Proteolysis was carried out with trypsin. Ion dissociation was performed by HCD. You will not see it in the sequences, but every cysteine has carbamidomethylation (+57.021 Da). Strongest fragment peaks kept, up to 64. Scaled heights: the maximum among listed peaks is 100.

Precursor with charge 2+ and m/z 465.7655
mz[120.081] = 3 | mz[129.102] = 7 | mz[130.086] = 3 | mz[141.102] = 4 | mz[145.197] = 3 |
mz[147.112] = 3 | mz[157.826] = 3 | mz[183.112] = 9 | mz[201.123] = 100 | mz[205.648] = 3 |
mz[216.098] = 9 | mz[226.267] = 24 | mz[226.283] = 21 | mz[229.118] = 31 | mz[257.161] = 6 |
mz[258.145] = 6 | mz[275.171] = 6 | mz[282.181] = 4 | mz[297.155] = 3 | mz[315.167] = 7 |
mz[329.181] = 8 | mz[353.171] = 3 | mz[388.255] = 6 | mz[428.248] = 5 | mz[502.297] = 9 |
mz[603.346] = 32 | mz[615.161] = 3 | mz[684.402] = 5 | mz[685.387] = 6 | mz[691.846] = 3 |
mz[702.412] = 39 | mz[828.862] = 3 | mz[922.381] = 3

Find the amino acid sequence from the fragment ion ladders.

In neutral form, the 2+ precursor at m/z 465.7655 has a mass of 929.516 Da.

Starting from water plus a proton (19.018), the y series reads from the C-terminus:
y1 147.112: +128.094 = K
y2 275.171: +128.059 = Q
y3 388.255: +113.084 = L/I
y4 502.297: +114.042 = N
y5 603.346: +101.049 = T
y6 702.412: +99.066 = V
MH+ exceeds the last y ion by 228.11, corresponding to a gap consistent with D + L/I, or E + V, or M + P

Result: {228.11}VTNLQK, incomplete where a mass is shown. L is written for L/I.

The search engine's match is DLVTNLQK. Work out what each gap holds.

228.11 Da is DL, whose residues add up to 228.111.
The whole peptide comes to 929.518 Da, against 929.516 measured.

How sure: 99%
Peak identities:
mz,ion
129.102,y1-H2O
130.086,y1-NH3
147.112,y1
201.123,a2
216.098,TN internal
229.118,b2
257.161,y2-H2O
258.145,y2-NH3
275.171,y2
297.155,VTN-H2O internal
315.167,VTN internal
329.181,TNL internal
388.255,y3
428.248,LVTN internal
502.297,y4
603.346,y5
684.402,y6-H2O
685.387,y6-NH3
702.412,y6